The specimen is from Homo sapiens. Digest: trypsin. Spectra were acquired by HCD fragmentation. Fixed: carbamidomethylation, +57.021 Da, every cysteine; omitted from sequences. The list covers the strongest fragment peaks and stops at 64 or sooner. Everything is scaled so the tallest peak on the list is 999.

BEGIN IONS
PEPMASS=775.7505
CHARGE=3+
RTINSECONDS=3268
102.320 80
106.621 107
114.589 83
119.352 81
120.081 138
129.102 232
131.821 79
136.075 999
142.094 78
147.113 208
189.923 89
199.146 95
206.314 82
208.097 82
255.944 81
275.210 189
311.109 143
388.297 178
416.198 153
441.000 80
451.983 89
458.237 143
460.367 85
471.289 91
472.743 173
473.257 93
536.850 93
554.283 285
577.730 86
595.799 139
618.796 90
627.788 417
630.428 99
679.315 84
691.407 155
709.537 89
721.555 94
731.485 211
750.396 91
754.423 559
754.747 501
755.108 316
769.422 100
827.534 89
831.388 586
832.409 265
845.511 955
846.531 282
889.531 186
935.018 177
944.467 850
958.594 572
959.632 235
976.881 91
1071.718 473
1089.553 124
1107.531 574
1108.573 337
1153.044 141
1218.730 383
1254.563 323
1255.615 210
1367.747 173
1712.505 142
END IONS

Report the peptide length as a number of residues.
Residue count: 19.

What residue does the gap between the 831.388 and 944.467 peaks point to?
A residue mass of 113.084, that of leucine or isoleucine (L/I), matches the observed gap of 113.079.

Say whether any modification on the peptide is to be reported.
Yes. On the peptide: oxidation on M10.

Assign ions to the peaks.
y1 +K = 147.113 | y2 +K = 275.210 | y3 +L = 388.297 | y5 +EI = 630.428 | y7 +NT = 845.511 | y8 +L = 958.594 | y10 +M(+15.99)L = 1218.730 | b7 = 831.388 | b7^2 = 416.198 | b8 +I = 944.467 | b8^2 = 472.743 | b9 +Y = 1107.531 | b10 +M(+15.99) = 1254.563 | b10^2 = 627.788 | y1-H2O = 129.102 | y8-NH3^2 = 471.289 | p-CH4SO^3 = 754.423 | int. YM(+15.99) = 311.109 | Y immonium = 136.075

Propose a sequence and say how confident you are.
EESRTIDIYM(+15.99)LLNTEILKK
Reliability: secure
Next best: nothing close

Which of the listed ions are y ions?
y1, y2, y3, y5, y7, y8 and y10.

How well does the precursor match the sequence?
The m/z should be 775.7505 in theory, so the error is 0.0 ppm.